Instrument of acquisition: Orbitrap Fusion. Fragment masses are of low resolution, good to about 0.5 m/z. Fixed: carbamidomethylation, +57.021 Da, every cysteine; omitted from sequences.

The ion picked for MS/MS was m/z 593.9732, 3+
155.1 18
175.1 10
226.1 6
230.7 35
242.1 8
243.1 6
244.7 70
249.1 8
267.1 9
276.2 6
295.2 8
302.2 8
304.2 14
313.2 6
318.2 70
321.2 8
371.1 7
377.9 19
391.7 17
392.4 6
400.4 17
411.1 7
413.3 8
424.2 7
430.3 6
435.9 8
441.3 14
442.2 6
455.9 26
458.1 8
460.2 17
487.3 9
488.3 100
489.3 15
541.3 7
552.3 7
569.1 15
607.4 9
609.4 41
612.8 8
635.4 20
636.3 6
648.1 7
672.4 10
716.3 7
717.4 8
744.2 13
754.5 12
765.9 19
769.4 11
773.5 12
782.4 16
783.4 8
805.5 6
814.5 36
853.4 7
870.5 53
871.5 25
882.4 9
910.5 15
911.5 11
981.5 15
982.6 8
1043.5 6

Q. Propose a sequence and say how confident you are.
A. R[+10.0083]SPHFFQPTNQQFK[+8.0142] [high]

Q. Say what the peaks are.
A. 155.1 is y(1); 226.1 is a(2); 244.7 is b(4)++; 302.2 is y(2); 304.2 is b(7)+++; 318.2 is b(5)++; 391.7 is b(6)++; 413.3 is y(3)-NH3; 430.3 is y(3); 435.9 is y(7)++; 455.9 is b(7)++; 460.2 is a(4); 488.3 is b(4); 489.3 is b(4) M+1; 541.3 is y(4)-NH3; 607.4 is a(5); 635.4 is b(5); 636.3 is b(5) M+1; 672.4 is y(5); 754.5 is a(6); 773.5 is y(6); 782.4 is b(6); 783.4 is b(6) M+1; 853.4 is y(7)-NH3; 870.5 is y(7); 871.5 is y(7) M+1; 910.5 is b(7); 911.5 is b(7) M+1; 981.5 is y(8)-NH3; 982.6 is y(8)-NH3 M+1

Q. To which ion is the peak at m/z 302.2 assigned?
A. The signal at m/z 302.2 is annotated y(2): the last 2 residues (FK), charge 1+.